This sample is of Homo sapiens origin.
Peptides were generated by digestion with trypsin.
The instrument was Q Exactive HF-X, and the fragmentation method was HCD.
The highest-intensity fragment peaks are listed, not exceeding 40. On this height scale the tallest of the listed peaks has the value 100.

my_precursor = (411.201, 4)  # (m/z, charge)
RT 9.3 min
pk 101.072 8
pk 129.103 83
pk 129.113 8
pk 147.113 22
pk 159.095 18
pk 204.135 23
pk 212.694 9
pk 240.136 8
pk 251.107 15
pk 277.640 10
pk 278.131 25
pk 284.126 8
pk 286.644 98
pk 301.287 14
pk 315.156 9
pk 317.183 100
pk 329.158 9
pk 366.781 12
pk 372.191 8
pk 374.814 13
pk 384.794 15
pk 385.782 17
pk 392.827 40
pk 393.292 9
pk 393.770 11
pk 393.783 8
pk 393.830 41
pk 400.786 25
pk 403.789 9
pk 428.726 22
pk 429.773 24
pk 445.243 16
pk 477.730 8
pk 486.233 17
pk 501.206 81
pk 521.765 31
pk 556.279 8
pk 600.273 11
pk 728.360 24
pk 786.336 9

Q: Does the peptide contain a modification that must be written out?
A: Yes, as follows: oxidation on P15.

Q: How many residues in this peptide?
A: 17 amino acid residues.

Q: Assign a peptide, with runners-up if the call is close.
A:
  GDRGDVGEKGPEGAP[Oxidation]GK, probability 0.90

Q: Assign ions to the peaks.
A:
ion	m/z
y1-18	129.103
imm. R	129.113
y1	147.113
y3(2+)	159.095
y2	204.135
b5(2+)	251.107
internal-GPE	284.126
y3	317.183
b3	329.158
internal-GEKG	372.191
y9(2+)	428.726
y5	445.243
b10(2+)	486.233
b5	501.206
y11(2+)	521.765
y6-18	556.279
b6	600.273
y8	728.360
b8	786.336

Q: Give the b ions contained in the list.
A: b3, b5, b6, b8 and b10.

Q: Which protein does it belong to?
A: Collagen alpha-1(II) chain (COL2A1, P02458), residues 765 to 781.